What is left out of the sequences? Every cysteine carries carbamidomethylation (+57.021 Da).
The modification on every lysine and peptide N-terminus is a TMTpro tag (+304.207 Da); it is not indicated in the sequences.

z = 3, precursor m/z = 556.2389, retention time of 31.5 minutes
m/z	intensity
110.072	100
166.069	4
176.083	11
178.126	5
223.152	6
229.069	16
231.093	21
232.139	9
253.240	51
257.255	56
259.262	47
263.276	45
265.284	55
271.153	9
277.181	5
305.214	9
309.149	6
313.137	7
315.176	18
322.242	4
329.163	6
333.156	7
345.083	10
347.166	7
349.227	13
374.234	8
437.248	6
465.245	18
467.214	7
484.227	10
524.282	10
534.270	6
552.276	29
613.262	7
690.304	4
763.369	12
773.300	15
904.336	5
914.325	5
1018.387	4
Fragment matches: 110.072 = Imm-H | 232.139 = y2 | 305.214 = whole tag | 329.163 = y3-18 | 347.166 = y3 | 437.248 = a1 | 465.245 = b1 | 484.227 = y4 | 524.282 = a2 | 534.270 = b2-18 | 552.276 = b2 | 613.262 = y5 | 763.369 = b4 | 773.300 = y6 | 904.336 = y7 | 1018.387 = y8
Ranked matches:
* CSPNMCEHDGR (confident, 99%)
Modified residues: only the fixed ones
Calculated monoisotopic mass: 1665.6982 Da
Error: -2.0 ppm
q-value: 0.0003
Observed mass: 1665.695 Da
Order not shown by the fragments: G10-R11

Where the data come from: Taxon: Cricetulus griseus. Sample conditions: run type: fraction series; strain: CHO-K1 GS; material: cells; extract: tryptic peptides, high pH reversed-phase fraction; fraction: fraction 1. Digest: trypsin. Instrument: timsTOF Pro.